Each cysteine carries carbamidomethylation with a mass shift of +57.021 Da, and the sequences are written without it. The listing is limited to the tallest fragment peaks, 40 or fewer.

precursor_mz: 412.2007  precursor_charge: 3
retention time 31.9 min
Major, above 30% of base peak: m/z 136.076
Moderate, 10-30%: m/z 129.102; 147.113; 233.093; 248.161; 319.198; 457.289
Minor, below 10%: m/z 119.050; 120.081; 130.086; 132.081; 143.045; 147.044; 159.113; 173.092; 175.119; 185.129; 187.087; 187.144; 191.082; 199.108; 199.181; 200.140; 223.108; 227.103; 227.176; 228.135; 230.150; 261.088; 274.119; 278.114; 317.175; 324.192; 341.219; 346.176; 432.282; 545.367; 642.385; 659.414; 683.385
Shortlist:
  DWYSPEPGKR (high)
Modifications: none
Theoretical neutral mass: 1233.5778 Da
Precursor mass error: +2.0 ppm
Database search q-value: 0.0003
Protein: Phosphoribosylaminoimidazole-succinocarboxamide synthase (purC, S6A952)
Protein positions: 29-38
Precursor neutral mass: 1233.580 Da
Stretches of unproven order: D1-S4, P5-E6, P7-K9
Marked peaks:
* 175.119 = y1
* 457.289 = y4
* 683.385 = y6
* 274.119 = a2
* 136.076 = immonium Y

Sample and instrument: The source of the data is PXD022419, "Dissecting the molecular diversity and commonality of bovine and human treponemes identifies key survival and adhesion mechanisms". The sample: organism: Treponema pedis; material: cell pellet. Proteins were digested with trypsin. Mass spectrometer: Q Exactive.